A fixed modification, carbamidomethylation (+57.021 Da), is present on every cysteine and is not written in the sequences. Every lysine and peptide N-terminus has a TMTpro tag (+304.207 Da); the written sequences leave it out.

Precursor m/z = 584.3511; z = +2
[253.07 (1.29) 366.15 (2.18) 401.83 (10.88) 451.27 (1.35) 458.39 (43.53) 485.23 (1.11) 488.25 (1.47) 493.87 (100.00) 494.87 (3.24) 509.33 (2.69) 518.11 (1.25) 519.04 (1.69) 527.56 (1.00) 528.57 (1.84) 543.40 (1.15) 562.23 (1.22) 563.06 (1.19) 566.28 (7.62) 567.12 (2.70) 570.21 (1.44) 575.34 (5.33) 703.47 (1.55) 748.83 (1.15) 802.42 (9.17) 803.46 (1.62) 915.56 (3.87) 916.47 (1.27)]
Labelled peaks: 253.07 y2, 366.15 y3, 802.42 b5, 915.56 b6, 575.34 precursor-H2O²⁺, 803.46 b5 iso1, 916.47 b6 iso1
Peptide matches:
#1 SPTLVIAY 70%
Observed mass: 1166.688 Da

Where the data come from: In terms of species, the sample is from Homo sapiens. Sample conditions: material: retina (macular punch inferior to fovea); mixed in multiplex: post-mortem interval 12 h and 18 h, 7 donors; fraction: high pH fraction 25% acetonitrile. Cleaved with trypsin. Instrument: Orbitrap Eclipse, CID. Fragment masses are of low resolution, good to about 0.5 m/z.